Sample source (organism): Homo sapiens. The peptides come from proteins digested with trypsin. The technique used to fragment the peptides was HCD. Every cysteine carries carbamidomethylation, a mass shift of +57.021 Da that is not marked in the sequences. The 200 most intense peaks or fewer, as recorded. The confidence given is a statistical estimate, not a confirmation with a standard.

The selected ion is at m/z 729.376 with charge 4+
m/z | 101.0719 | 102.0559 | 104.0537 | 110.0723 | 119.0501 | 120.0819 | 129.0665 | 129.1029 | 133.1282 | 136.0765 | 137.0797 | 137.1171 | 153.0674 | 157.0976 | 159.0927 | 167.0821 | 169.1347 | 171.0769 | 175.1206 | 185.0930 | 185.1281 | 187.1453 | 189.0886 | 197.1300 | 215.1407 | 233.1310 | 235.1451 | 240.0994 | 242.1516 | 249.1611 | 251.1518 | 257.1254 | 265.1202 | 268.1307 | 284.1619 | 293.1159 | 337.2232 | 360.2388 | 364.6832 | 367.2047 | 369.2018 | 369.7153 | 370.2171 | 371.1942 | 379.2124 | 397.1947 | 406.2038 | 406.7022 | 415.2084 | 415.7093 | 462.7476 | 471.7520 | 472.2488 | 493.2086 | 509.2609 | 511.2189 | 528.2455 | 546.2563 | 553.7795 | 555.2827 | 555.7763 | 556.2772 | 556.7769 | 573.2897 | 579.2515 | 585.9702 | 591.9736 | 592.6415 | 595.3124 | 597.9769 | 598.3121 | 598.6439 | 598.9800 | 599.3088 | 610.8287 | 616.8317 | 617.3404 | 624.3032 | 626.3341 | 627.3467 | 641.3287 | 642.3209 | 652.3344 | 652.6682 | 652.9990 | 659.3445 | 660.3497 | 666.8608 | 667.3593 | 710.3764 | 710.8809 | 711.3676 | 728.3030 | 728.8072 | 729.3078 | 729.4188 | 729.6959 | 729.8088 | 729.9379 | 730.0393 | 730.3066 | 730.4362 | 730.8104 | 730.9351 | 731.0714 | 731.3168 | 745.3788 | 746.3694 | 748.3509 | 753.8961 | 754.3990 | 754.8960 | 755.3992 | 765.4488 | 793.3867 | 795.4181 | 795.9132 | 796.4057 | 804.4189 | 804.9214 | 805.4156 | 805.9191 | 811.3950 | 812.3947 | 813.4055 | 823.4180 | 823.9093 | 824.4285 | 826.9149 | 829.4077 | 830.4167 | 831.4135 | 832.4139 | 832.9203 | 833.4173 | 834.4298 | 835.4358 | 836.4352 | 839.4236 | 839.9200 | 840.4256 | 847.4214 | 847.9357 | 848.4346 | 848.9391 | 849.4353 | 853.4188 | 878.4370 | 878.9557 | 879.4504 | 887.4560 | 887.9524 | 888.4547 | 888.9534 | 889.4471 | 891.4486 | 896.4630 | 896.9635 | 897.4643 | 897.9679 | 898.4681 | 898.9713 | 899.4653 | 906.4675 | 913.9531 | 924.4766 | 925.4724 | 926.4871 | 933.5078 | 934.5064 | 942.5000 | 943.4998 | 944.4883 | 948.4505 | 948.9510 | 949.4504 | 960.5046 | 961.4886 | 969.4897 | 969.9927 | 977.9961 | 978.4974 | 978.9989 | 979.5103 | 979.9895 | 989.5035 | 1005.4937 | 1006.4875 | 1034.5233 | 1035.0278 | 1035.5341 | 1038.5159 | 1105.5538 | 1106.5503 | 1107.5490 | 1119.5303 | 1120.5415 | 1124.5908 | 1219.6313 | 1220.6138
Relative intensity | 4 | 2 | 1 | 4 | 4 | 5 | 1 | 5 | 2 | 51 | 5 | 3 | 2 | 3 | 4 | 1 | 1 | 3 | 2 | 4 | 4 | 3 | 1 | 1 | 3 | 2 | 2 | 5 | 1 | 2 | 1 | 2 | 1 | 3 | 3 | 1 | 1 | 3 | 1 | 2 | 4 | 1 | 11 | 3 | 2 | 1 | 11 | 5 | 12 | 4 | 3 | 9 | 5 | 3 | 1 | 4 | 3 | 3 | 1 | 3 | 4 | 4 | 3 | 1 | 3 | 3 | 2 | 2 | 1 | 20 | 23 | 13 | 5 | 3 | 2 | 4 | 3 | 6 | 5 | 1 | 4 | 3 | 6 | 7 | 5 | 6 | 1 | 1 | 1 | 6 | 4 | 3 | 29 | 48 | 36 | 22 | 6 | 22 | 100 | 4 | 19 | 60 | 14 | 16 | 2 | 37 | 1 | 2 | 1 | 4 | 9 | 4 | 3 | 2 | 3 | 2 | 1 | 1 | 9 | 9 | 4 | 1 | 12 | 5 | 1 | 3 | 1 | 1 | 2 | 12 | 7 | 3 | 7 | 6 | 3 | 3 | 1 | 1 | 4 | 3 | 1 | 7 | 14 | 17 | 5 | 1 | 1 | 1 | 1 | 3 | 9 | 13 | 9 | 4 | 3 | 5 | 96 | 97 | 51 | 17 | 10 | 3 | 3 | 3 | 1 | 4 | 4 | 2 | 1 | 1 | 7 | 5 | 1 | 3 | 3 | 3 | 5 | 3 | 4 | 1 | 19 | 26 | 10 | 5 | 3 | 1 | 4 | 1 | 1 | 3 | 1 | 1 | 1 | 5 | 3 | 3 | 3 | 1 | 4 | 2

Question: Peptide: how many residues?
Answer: It has 26 residues.

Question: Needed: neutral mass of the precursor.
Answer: Computed: 2913.475 Da. Method: (m/z − 1.00728) × 4.

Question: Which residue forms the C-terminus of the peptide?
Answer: The residue is lysine (K).

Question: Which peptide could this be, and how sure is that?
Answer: QQSTTLSTLYPSTSSLLTNHQHEGRK (confidence 99%)

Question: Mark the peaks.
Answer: 896.96 is y(16)++ isotope | 896.46 is y(16)++ | 136.08 is Imm-Y | 897.46 is y(16)++ 2nd isotope | 978.50 is y(17)++ isotope | 598.31 is y(16)+++ isotope | 597.98 is y(16)+++ | 978.00 is y(17)++ | 897.97 is y(16)++ 3rd isotope | 848.43 is y(15)++ isotope | 847.94 is y(15)++ | 598.64 is y(16)+++ 2nd isotope | 887.95 is y(16)-NH3++ | 829.41 is b(8)-H2O | 979.00 is y(17)++ 2nd isotope | 754.40 is y(6) | 887.46 is y(16)-H2O++ | 804.42 is y(14)++ | 888.45 is y(16)-NH3++ isotope | 804.92 is y(14)++ isotope | 830.42 is b(8)-H2O isotope | 942.50 is b(9)-H2O | 652.67 is y(17)+++ isotope | 847.42 is b(8) | 652.33 is y(17)+++ | 659.34 is b(6) | 710.38 is y(12)++ | 848.94 is y(15)++ 2nd isotope | 626.33 is y(5) | 129.10 is y(1)-H2O | 960.50 is b(9) | 240.10 is b(2)-NH3 | 598.98 is y(16)+++ 3rd isotope | 891.45 is y(7) | 1106.55 is y(9) | 943.50 is b(9)-H2O isotope | 653.00 is y(17)+++ 2nd isotope | 137.08 is Imm-Y isotope | 753.90 is y(13)++ | 969.49 is y(17)-NH3++ | 110.07 is Imm-H | 641.33 is b(6)-H2O | 185.09 is internal-PS | 888.95 is y(16)-NH3++ 2nd isotope | 101.07 is a(1) | 1219.63 is y(10) | 710.88 is y(12)++ isotope | 839.42 is y(15)-NH3++ | 1005.49 is y(8) | 642.32 is b(6)-NH3 | 889.45 is y(16)-NH3++ 3rd isotope | 1107.55 is y(9) isotope | 157.10 is internal-PS-CO | 546.26 is b(5) | 755.40 is y(6) isotope | 187.15 is internal-TL-CO | 360.24 is y(3) | 528.25 is b(5)-H2O | 1035.03 is y(18)++ isotope | 215.14 is internal-TL | 839.92 is y(15)-NH3++ isotope | 171.08 is internal-ST-H2O | 831.41 is b(8)-H2O 2nd isotope | 746.37 is b(7) | 257.13 is b(2) | 1220.61 is b(11) | 795.42 is y(14)-H2O++ | 102.06 is Imm-E | 667.36 is y(11)++ isotope | 553.78 is y(9)++ | 969.99 is y(17)-NH3++ isotope | 1105.55 is b(10)-H2O | 849.44 is y(15)++ 3rd isotope | 1035.53 is y(18)++ 2nd isotope | 840.43 is y(15)-NH3++ 2nd isotope | 573.29 is internal-PSTSSL | 167.08 is internal-PS-H2O | 197.13 is internal-TL-H2O | 189.09 is internal-ST | 795.91 is y(14)-H2O++ isotope | 660.35 is b(6) isotope | 666.86 is y(11)++ | 745.38 is y(13)-NH3++ | 1034.52 is y(18)++

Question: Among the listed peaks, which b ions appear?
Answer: b2, b5, b6, b7, b8, b9 and b11.

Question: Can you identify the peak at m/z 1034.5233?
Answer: m/z 1034.5233: y(18)++, the last 18 residues (LYPSTSSLLTNHQHEGRK), charge 2+.